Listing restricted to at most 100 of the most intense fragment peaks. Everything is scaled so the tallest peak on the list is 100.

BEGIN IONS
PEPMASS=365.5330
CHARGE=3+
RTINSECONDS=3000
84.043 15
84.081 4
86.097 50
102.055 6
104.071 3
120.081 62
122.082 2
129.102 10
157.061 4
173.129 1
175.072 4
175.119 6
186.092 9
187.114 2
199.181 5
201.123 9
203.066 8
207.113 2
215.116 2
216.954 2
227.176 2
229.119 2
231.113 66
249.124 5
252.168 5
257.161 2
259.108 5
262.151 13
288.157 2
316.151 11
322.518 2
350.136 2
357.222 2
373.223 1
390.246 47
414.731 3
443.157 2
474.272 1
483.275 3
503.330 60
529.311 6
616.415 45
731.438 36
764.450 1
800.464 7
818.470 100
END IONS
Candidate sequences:
* EFSDIIKSR: 99%
Calculated mass: 1093.5768 Da | Cleavages seen: 8 of 8
Interpreted peaks: [(84.043, "imm E-H2O"), (84.081, "imm K-NH3"), (86.097, "imm L/I"), (102.055, "a1"), (120.081, "imm F"), (175.072, "int(SD-CO)"), (175.119, "y1"), (187.114, "y3-NH3^2"), (199.181, "int(II-CO)"), (201.123, "int(DI-CO)"), (203.066, "int(SD)"), (227.176, "int(II)"), (229.119, "int(DI)"), (249.124, "a2"), (252.168, "y4^2"), (259.108, "b2-H2O"), (262.151, "y2"), (316.151, "int(SDI)"), (322.518, "y8^3"), (350.136, "int(FSD)"), (357.222, "y6-H2O^2"), (373.223, "y3-NH3"), (390.246, "y3"), (474.272, "y8-H2O^2"), (483.275, "y8^2"), (503.330, "y4"), (616.415, "y5"), (731.438, "y6"), (800.464, "y7-H2O"), (818.470, "y7")]

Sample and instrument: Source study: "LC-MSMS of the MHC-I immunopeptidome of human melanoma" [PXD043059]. The sample comes from Homo sapiens. Recorded for this sample: extract: MHC class I immunoprecipitated peptides. The peptides were analyzed without enzymatic digestion. The peptides were measured on orbitrap.